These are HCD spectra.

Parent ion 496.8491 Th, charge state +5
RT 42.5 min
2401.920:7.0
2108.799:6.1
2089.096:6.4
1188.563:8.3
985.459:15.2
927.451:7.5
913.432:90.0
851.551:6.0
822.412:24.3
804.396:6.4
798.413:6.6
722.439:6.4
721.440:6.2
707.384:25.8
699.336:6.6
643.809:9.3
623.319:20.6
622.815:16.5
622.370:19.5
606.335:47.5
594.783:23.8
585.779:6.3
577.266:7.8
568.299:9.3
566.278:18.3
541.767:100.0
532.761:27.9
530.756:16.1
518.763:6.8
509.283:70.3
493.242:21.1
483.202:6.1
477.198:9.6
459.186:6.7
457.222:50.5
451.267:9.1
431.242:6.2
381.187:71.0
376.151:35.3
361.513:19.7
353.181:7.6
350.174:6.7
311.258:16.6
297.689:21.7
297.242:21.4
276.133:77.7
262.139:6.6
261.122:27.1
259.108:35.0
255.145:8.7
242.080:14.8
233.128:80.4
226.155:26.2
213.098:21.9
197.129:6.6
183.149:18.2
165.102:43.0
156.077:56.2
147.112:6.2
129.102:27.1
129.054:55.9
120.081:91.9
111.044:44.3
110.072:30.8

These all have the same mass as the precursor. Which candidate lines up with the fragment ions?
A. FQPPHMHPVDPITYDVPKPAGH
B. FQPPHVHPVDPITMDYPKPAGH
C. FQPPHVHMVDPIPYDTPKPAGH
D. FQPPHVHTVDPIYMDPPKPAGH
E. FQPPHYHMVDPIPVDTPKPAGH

Best fit: C

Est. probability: 99%
Assigned peaks: y1 = 156.08 | y2 = 213.10 | y4 = 381.19 | y5 = 509.28 | y5++ = 255.15 | y6 = 606.34 | y7 = 707.38 | y8 = 822.41 | y9++ = 493.24 | y10++ = 541.77 | y10+++ = 361.51 | b2 = 276.13 | b10 = 1188.56 | b10++ = 594.78 | y8-H2O = 804.40 | y10-H2O++ = 532.76 | b2-NH3 = 259.11 | b10-H2O++ = 585.78 | int PK = 226.16 | int PY-CO = 233.13 | int PY = 261.12 | int PYD = 376.15 | int PPHV = 431.24 | int PKPAG = 451.27 | int PYDT = 477.20 | int HMVD = 483.20 | int PPHVH = 568.30 | int PPHVHM = 699.34 | H immonium = 110.07 | F immonium = 120.08